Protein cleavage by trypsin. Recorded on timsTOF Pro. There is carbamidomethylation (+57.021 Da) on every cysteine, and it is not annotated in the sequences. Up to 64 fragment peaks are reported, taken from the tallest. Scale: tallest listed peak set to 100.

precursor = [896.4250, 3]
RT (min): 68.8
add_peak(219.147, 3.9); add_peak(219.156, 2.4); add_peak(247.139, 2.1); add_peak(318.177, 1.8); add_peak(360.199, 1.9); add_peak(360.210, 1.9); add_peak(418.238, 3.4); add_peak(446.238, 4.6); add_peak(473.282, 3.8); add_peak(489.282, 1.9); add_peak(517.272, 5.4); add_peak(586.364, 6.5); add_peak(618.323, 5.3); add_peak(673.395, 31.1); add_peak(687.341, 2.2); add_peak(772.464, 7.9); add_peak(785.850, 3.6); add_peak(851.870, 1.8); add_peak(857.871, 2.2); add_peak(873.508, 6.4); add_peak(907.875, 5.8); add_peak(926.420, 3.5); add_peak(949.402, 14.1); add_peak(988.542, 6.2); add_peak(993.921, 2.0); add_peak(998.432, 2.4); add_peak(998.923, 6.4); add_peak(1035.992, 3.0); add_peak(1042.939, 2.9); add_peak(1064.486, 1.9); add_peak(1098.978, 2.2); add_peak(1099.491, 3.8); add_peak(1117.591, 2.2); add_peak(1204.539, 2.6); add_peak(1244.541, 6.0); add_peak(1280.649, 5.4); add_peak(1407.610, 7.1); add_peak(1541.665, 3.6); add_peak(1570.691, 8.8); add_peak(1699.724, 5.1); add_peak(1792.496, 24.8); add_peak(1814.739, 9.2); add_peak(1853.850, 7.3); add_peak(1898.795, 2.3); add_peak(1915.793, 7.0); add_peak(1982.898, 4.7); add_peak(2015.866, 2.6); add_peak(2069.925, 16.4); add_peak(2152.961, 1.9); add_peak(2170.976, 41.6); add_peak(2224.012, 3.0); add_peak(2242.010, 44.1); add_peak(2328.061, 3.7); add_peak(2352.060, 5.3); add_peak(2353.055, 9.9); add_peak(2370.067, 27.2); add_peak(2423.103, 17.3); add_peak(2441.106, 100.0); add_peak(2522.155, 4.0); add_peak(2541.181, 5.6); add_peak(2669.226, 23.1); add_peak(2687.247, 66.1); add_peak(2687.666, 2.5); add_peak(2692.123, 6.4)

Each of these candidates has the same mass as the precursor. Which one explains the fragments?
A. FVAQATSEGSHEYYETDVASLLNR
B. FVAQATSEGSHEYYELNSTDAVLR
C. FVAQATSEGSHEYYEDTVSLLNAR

FVAQATSEGSHEYYEDTVSLLNAR, choice C. In terms of matched b and y ions, the counts are 22 for A, 19 for B and 29 for C.

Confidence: near certain
Peak identities: 219.147 (a2+), 247.139 (b2+), 318.177 (b3+), 360.199 (y3+), 446.238 (b4+), 473.282 (y4+), 489.282 (a5+), 517.272 (b5+), 586.364 (y5+), 618.323 (b6+), 673.395 (y6+), 687.341 (b7-H2O+), 772.464 (y7+), 785.850 (b14++), 873.508 (y8+), 907.875 (b16++), 949.402 (b17-H2O++), 988.542 (y9+), 998.923 (b18-H2O++), 1042.939 (b19-NH3++), 1098.978 (b20-H2O++), 1099.491 (b20-NH3++), 1117.591 (y10+), 1244.541 (b12+), 1280.649 (y11+), 1407.610 (b13+), 1570.691 (b14+), 1699.724 (b15+), 1814.739 (b16+), 1853.850 (y16+), 1915.793 (b17+), 1982.898 (y17+), 2069.925 (y18+), 2152.961 (y19-H2O+), 2170.976 (y19+), 2224.012 (y20-H2O+), 2242.010 (y20+), 2328.061 (b21+), 2352.060 (y21-H2O+), 2353.055 (y21-NH3+), 2370.067 (y21+), 2423.103 (y22-H2O+), 2441.106 (y22+), 2522.155 (y23-H2O+), 2687.247 (precursor+)